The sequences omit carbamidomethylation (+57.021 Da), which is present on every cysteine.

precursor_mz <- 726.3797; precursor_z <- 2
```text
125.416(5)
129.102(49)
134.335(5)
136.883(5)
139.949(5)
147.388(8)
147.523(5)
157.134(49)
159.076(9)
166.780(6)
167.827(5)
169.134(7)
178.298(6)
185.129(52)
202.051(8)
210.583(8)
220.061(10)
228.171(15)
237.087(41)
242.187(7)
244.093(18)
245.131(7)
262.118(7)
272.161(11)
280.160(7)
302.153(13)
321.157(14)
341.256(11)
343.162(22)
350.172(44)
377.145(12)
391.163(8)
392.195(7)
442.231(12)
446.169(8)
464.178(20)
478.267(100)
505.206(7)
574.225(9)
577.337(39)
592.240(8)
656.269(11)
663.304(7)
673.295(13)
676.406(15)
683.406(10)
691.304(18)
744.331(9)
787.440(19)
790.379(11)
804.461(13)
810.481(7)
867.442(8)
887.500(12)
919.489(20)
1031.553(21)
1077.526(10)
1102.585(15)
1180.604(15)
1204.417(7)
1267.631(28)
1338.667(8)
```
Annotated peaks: 237.087: y1, 350.172: y2, 478.267: y3, 577.337: y4, 676.406: y5, 804.461: y6, 919.489: y7, 1180.604: y10, 1267.631: y11, 1338.667: y12, 185.129: b2, 272.161: b3, 1102.585: b11, 787.440: y6-NH3, 157.134: a2, 159.076: internal AS, 228.171: internal VK, 242.187: internal KI, 244.093: internal DQ, 262.118: internal GGF, 341.256: internal VKI, 343.162: internal DQV, 377.145: internal GGFD, 391.163: internal FDQ, 442.231: internal DQVV
Rank 1: IASGGFDQVVKIW[Dioxidation] - very likely
Modifications: dioxidation on W13
Molecular formula: C67H102N16O20
Calculated monoisotopic mass: 1450.7456 Da
Bond coverage: 10 of 12
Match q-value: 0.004
Protein: WD_REPEATS_REGION domain-containing protein (CELE_T02H6.1, A9D0C6)
Protein positions: 211-223
Organism: Caenorhabditis elegans
Neutral mass: 1450.745 Da

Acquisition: organism=Caenorhabditis elegans. Experimental condition: strain: syp-4::ha(ie29); gfp::cosa-1(meIs8); genotype: HA-tagged SYP-4, GFP-tagged COSA-1; material: meiotic nuclei from germline; time: young adult (48 hours after L1); medium: peptone-enriched nematode growth medium with E. coli OP50; treatment: bait: anti-HA antibody (SYP-4::HA); extract: anti-HA immunoprecipitation, in-gel digestion. Proteolysis: chymotrypsin.